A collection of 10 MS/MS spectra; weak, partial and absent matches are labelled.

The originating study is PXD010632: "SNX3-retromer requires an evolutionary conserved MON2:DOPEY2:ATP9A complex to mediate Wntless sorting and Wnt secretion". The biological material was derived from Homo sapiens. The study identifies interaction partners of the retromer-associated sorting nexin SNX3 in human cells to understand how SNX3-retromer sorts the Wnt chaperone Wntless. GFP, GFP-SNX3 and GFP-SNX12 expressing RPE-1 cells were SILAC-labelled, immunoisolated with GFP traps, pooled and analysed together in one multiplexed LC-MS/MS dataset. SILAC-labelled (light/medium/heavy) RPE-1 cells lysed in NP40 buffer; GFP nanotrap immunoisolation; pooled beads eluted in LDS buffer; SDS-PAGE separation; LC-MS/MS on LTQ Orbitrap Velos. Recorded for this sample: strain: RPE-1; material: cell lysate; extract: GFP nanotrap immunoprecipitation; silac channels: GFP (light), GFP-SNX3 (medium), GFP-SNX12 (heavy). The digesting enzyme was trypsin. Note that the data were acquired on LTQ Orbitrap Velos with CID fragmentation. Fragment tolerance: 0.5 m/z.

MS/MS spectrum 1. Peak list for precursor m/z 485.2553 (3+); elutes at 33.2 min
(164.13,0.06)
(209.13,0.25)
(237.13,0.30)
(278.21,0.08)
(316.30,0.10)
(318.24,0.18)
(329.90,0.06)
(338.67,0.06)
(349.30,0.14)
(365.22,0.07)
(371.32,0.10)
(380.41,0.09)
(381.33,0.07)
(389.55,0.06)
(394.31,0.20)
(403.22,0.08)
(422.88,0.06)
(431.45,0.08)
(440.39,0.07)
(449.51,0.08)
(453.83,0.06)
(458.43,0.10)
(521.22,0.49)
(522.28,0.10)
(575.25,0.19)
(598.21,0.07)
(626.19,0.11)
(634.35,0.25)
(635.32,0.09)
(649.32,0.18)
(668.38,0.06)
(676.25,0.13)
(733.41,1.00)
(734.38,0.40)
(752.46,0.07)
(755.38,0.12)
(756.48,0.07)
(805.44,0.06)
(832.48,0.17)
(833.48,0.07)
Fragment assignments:
  164.13 y1-NH3
  278.21 y2
  316.30 y6-H2O(2+)
  338.67 b6(2+)
  349.30 y3
  365.22 b3
  389.55 y7(2+)
  394.31 b7-H2O(2+)
  403.22 b7(2+)
  440.39 y8(2+)
  458.43 b8-H2O(2+)
  521.22 y5
  522.28 y5 iso1
  575.25 b5
  649.32 y6
  676.25 b6
  805.44 b7
Sequences that fit:
#1 NHIPITEQGDAPR[+6.0201] 0.99
Molecular formula: C55[13C]6H98N20O21
Calculated mass: 1452.7417 Da
Explained intensity: 36%
Order taken from the database: N1-I3, P4-I5, G9-D10, P12-R13

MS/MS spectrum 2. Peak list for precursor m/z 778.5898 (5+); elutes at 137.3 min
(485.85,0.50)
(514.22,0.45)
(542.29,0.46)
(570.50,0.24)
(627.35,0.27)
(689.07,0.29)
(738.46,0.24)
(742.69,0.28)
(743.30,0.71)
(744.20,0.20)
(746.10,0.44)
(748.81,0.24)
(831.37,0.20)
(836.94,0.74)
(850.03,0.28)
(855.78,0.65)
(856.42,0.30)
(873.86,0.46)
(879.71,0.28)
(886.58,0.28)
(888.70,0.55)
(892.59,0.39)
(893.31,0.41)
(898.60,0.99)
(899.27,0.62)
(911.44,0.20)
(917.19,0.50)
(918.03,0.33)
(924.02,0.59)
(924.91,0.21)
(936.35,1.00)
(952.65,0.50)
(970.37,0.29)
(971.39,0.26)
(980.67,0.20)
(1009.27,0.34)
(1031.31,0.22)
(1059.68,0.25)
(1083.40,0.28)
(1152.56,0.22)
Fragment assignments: no ion series assigned
Sequences that fit: not identified

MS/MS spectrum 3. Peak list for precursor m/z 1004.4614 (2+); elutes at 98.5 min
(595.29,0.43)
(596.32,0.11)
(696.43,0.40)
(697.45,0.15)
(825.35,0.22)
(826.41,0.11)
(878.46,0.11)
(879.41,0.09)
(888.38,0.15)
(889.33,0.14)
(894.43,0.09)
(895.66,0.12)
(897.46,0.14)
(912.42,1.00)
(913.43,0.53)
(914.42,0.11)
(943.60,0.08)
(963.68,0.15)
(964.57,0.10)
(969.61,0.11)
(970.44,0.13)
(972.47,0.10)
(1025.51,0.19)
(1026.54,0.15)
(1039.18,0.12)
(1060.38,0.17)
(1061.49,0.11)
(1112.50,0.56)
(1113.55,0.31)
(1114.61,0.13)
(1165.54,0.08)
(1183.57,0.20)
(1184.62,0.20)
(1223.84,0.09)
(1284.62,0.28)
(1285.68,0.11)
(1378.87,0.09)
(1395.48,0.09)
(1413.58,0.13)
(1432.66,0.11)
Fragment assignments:
  595.29 y5
  596.32 y5 iso1
  696.43 y6
  697.45 y6 iso1
  825.35 y7 or b7
  894.43 y8-H2O
  912.42 y8
  913.43 y8 iso1
  1025.51 y9
  1026.54 y9 iso1
  1112.50 y10
  1113.55 y10 iso1
  1165.54 y11-H2O or b11-H2O
  1183.57 y11
  1284.62 y12
  1285.68 y12 iso1
  1395.48 b13-H2O
  1413.58 b13
Sequences that fit:
#1 ADM[+15.9949]DQFTASISETPVDVR[+10.0083] 0.90
Molecular formula: C77[13C]6H132N18[15N]4O33S
Calculated mass: 2006.9131 Da
Explained intensity: 65%
Order taken from the database: A1-F6, S11-E12, P14-R18

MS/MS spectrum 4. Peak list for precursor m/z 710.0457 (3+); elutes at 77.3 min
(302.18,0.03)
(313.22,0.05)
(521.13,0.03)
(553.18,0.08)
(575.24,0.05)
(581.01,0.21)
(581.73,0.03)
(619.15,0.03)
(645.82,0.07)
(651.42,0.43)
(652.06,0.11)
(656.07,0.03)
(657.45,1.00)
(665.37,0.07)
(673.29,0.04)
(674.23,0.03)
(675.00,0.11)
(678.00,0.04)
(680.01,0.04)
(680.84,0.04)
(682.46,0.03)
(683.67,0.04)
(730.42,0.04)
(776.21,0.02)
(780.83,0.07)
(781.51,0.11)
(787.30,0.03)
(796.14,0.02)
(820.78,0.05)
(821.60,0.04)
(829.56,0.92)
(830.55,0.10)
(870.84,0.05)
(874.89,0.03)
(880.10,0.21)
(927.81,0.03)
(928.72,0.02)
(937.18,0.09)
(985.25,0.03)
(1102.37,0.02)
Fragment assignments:
  581.01 y16-H2O(3+)
  651.42 y18-H2O(3+)
  657.45 y18(3+)
  665.37 b7
  730.42 y6
  829.56 y15(2+)
  880.10 y16(2+)
  937.18 y17(2+)
Sequences that fit:
#1 ASPNTPPGR[+6.0201]VDENGPELLPR[+6.0201] 0.85
Molecular formula: C78[13C]12H146N28O31
Calculated mass: 2127.1111 Da
Explained intensity: 66%
Order taken from the database: A1-S2, G8-G14, P15-R20

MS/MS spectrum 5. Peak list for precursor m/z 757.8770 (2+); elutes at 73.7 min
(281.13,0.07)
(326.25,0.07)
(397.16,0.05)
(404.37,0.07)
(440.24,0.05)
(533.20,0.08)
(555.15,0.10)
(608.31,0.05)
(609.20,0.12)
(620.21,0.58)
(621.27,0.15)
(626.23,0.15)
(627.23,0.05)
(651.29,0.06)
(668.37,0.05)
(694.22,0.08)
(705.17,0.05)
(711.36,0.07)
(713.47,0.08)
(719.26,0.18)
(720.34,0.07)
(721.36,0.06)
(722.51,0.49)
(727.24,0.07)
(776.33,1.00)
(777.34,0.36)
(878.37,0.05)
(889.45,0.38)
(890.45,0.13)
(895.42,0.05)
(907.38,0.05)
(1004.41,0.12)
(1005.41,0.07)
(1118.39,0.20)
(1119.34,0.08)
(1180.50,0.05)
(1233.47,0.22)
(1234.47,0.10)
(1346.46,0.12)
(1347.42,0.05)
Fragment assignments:
  397.16 b4
  533.20 y4
  609.20 b6-NH3
  620.21 y5
  621.27 y5 iso1
  626.23 b6
  627.23 b6 iso1
  711.36 a7
  719.26 y6
  720.34 y6 iso1
  722.51 y13(2+)
  776.33 y7
  777.34 y7 iso1
  878.37 b9-NH3
  889.45 y8
  890.45 y8 iso1
  895.42 b9
  1004.41 y9
  1005.41 y9 iso1
  1118.39 y10
  1119.34 y10 iso1
  1233.47 y11
  1234.47 y11 iso1
  1346.46 y12
  1347.42 y12 iso1
Sequences that fit:
#1 APLDNDIGVSE[+57.0215]ATR 0.60

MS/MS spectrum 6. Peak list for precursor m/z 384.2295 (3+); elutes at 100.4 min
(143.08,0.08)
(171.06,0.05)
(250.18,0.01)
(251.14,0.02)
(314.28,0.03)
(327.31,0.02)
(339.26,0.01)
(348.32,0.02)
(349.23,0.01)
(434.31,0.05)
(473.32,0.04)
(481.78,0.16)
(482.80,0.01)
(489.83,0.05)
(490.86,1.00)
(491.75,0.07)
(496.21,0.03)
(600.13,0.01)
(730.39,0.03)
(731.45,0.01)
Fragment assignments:
  143.08 a2
  171.06 b2
  251.14 y2-NH3
  434.31 y7(2+)
  481.78 y8-H2O(2+)
  489.83 b9-H2O(2+)
  490.86 y8(2+)
  496.21 y4
  730.39 y6
  731.45 y6 iso1
Sequences that fit:
#1 GLLHSFDLLK[+8.0142] 0.85
Molecular formula: C48[13C]6H87N11[15N]2O14
Calculated mass: 1149.6637 Da
Explained intensity: 86%
Order taken from the database: G1-L2, S5-F6, D7-K10

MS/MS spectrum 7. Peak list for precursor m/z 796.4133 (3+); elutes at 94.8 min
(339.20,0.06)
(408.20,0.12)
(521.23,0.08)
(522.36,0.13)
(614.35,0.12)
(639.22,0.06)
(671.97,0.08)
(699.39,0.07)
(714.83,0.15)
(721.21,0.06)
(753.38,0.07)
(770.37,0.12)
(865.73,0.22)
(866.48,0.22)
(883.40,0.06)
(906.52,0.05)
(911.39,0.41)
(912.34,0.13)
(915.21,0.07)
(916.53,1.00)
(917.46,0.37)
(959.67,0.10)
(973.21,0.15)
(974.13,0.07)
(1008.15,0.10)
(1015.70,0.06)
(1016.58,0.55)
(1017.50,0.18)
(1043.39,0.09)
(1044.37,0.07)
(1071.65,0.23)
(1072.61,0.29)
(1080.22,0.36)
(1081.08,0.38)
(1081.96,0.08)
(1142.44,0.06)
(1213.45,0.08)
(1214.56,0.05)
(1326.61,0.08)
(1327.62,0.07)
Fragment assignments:
  339.20 b3-NH3
  522.36 y9(2+)
  614.35 y11(2+)
  671.97 y12(2+)
  714.83 y19-H2O(3+)
  753.38 y6
  865.73 y15(2+) or b16-H2O(2+)
  911.39 y8
  912.34 y8 iso1
  916.53 y16(2+)
  973.21 y17(2+)
  1016.58 y18(2+)
  1043.39 y9
  1044.37 y9 iso1
  1071.65 y19-H2O(2+)
  1080.22 y19(2+)
  1142.44 b10-H2O
  1213.45 b11-H2O
  1326.61 b12-H2O
Sequences that fit:
#1 QVQSLTC[+57.0215]EVDALK[+4.0251]GTNESLER[+6.0201] 0.99
Molecular formula: C91[13C]6H161[2H]4N29O38S
Calculated mass: 2386.2043 Da
Explained intensity: 60%
Order taken from the database: Q1-V2, T6-V9, A11-L12, G14-T15, N16-R21

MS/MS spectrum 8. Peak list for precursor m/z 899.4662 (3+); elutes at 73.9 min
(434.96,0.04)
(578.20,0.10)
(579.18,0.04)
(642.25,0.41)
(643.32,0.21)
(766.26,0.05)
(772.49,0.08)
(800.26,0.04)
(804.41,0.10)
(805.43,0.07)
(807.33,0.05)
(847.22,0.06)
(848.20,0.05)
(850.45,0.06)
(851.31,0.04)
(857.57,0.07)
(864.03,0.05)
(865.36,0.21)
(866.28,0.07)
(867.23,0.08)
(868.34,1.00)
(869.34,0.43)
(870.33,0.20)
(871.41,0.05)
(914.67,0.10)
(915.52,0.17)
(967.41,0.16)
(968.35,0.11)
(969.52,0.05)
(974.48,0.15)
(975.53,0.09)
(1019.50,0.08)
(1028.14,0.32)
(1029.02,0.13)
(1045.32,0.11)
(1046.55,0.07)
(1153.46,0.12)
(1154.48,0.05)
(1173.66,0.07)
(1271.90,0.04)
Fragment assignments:
  642.25 y5
  643.32 y5 iso1
  772.49 b14(2+)
  804.41 b7
  865.36 b16(2+)
  868.34 y7
  869.34 y7 iso1
  967.41 y8
  968.35 y8 iso1
  974.48 b9
  975.53 b9 iso1
  1019.50 b19-NH3(2+) or b19-H2O(2+)
  1028.14 b19(2+)
  1153.46 y10
  1154.48 y10 iso1
  1173.66 b11
Sequences that fit:
#1 VLR[+10.0083]PQVTAVAQQNQGEVPEPQDM[+15.9949]K[+8.0142] 0.90
Molecular formula: C101[13C]12H188N28[15N]6O39S
Calculated mass: 2695.3718 Da
Explained intensity: 67%
Order taken from the database: V1-T7, A8-V9, A10-Q11, Q12-Q14, G15-E16, P18-E19, P20-K24

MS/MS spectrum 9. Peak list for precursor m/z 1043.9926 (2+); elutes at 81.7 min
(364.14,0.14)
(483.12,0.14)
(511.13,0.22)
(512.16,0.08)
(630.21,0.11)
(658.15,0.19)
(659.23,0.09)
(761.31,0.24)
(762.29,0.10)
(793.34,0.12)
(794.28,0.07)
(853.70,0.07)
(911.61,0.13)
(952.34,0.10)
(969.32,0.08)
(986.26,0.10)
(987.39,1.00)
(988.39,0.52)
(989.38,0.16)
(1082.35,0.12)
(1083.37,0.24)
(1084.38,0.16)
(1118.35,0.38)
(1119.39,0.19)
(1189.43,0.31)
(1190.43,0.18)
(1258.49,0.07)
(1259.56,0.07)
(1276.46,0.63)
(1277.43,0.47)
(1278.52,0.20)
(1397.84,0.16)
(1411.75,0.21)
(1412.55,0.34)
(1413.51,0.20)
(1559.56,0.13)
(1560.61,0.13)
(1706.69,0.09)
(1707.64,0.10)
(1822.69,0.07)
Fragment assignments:
  364.14 b3-NH3
  511.13 b4-NH3
  512.16 b4-NH3 iso1
  658.15 b5-NH3
  659.23 b5-NH3 iso1
  761.31 y6
  762.29 y6 iso1
  793.34 b6-H2O
  853.70 y14(2+)
  911.61 y15(2+)
  952.34 b8-NH3
  969.32 b8
  987.39 y8
  988.39 y8 iso1
  1082.35 b9-H2O
  1083.37 b9-NH3
  1084.38 b9-NH3 iso1
  1118.35 y9
  1119.39 y9 iso1
  1189.43 y10
  1190.43 y10 iso1
  1258.49 y11-H2O
  1259.56 y11-H2O iso1
  1276.46 y11
  1277.43 y11 iso1
  1412.55 y12
  1413.51 y12 iso1
  1559.56 y13
  1560.61 y13 iso1
  1706.69 y14
  1707.64 y14 iso1
Sequences that fit:
#1 QHDFFK[+8.0142]SAMPEGYVQER[+10.0083] 0.99
Molecular formula: C80[13C]12H133N19[15N]6O28S
Calculated mass: 2085.9697 Da
Explained intensity: 85%
Order taken from the database: Q1-H2, P10-E11, G12-R17

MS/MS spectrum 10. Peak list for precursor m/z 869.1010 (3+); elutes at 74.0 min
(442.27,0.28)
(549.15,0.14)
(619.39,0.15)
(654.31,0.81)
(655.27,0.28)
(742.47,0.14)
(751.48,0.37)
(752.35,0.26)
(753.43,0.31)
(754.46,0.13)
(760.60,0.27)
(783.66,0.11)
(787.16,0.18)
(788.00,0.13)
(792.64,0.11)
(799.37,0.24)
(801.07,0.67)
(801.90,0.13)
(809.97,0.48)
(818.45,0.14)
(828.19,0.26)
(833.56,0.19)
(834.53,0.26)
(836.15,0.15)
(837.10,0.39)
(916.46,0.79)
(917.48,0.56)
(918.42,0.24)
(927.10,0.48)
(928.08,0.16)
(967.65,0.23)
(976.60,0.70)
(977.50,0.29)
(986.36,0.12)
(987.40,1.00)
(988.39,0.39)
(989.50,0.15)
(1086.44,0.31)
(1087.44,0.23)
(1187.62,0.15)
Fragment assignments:
  442.27 y4
  549.15 b9(2+)
  619.39 b11-H2O(2+)
  654.31 y6
  655.27 y6 iso1
  751.48 b13-H2O(2+)
  753.43 y7
  754.46 y7 iso1
  760.60 b13(2+)
  801.07 b14-H2O(2+)
  809.97 b14(2+)
  916.46 y8
  917.48 y8 iso1
  927.10 b16(2+)
  967.65 b17-H2O(2+)
  976.60 b17(2+)
  987.40 y9
  988.39 y9 iso1
  1086.44 y10
  1087.44 y10 iso1
  1187.62 y11
Sequences that fit:
#1 K[+8.0142]THIQDNHDGTYTVAYVPDVTGR[+10.0083] 0.90
Molecular formula: C100[13C]12H171N27[15N]6O38
Calculated mass: 2604.2687 Da
Explained intensity: 70%
Order taken from the database: K1-D9, G10-Y12, P18-D19, V20-R23